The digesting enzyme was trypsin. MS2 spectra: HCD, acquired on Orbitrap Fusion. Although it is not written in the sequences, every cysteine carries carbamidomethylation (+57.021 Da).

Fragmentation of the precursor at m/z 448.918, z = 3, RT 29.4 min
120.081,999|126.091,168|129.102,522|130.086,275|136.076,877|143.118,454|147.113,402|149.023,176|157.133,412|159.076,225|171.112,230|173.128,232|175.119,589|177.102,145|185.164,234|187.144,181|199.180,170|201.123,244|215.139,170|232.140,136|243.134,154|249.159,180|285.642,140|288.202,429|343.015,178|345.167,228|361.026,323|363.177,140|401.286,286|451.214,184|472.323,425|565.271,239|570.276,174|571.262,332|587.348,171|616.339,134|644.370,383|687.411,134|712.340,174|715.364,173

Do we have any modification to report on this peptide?
No reportable modification.

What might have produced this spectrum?
QPHPAGLGDAILR, probability 0.99

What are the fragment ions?
175.119 (y1); 288.202 (y2); 472.323 (y4); 644.370 (y6); 571.262 (b6-NH3); 401.286 (y3); 345.167 (b3-H2O); 570.276 (b6-H2O); 587.348 (y5); 363.177 (b3); 285.642 (b6-H2O 2+)